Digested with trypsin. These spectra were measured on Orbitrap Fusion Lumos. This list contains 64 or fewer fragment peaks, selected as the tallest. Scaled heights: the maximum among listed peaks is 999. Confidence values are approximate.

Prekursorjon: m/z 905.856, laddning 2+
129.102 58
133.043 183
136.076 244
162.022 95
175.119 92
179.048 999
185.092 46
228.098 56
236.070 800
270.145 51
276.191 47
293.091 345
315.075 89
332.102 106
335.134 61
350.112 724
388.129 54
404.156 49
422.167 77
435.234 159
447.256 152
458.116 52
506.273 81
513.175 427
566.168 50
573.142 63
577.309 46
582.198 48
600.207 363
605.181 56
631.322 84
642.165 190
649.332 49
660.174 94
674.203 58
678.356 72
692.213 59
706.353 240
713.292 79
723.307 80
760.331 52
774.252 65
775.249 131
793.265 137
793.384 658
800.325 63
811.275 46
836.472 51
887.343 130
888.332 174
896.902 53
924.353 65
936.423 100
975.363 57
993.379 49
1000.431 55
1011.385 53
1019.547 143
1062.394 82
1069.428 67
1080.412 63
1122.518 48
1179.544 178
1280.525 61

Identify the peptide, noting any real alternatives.
TGSC[Carbamidomethyl]C[Carbamidomethyl]GSTLSSLSYGGGC[Carbamidomethyl] (confidence 99%)

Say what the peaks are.
| m/z | ion |
|---|---|
| 133.043 | C(cam) immonium |
| 136.076 | Y immonium |
| 179.048 | y1 |
| 228.098 | b3-H2O |
| 236.070 | y2 |
| 293.091 | y3 |
| 332.102 | y4-H2O |
| 335.134 | internal-YGGG |
| 350.112 | y4 |
| 388.129 | b4-H2O |
| 513.175 | y5 |
| 566.168 | b5 |
| 582.198 | y6-H2O |
| 600.207 | y6 |
| 605.181 | b6-H2O |
| 692.213 | b7-H2O |
| 713.292 | y7 |
| 793.265 | b8-H2O |
| 800.325 | y8 |
| 811.275 | b8 |
| 924.353 | b9 |
| 993.379 | b10-H2O |
| 1000.431 | y10 |
| 1011.385 | b10 |
| 1080.412 | b11-H2O |
| 1280.525 | b13-H2O |

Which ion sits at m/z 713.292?
It is y7 at m/z 713.292: the last 7 residues (LSYGGGC), charge 1+.